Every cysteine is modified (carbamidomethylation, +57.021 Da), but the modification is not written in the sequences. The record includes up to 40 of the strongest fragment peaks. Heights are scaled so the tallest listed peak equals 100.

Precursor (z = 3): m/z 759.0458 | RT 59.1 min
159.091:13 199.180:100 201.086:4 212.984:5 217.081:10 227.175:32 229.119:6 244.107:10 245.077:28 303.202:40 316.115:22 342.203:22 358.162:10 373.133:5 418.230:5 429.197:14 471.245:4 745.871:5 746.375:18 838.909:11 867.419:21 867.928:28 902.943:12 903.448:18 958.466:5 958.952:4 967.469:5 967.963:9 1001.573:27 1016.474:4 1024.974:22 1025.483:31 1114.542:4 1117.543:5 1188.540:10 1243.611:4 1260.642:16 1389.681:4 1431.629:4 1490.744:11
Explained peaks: y3 +GVK (303.20), y4 +D (418.23), y9 (1001.57), y12 +GSD (1260.64), y13 +E (1389.68), y14 +T (1490.74), y14^2+ (745.87), y15^2+ +W (838.91), y16^2+ +G (867.42), y17^2+ +A (902.94), y18^2+ +E (967.47), y19^2+ +D (1024.97), b2 +LL (227.18), b3 +D (342.20), b4 +E (471.25), y12-NH3 (1243.61), y18-H2O^2+ (958.47), y18-NH3^2+ (958.95), y19-NH3^2+ (1016.47), a2 (199.18), int(EA) (201.09), int(DE-CO) (217.08), int(LD) (229.12), int(GW) (244.11), int(DE) (245.08), int(DEA) (316.12), int(LDE) (358.16), int(DEAG) (373.13), int(LDEA) (429.20), imm W (159.09), y16^2+ isotope (867.93), y17^2+ isotope (903.45), y18^2+ isotope (967.96), y19^2+ isotope (1025.48)
Proposed peptide: LLDEAGWTEGSDGIREKDGVK
Conf.: confident
Modified residues: none | Elemental formula: C97H155N27O36

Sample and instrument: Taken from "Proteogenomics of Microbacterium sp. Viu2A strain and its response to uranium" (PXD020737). The sample was taken from Microbacterium sp. Enzyme used for proteolysis: trypsin. Spectra from Q Exactive HF.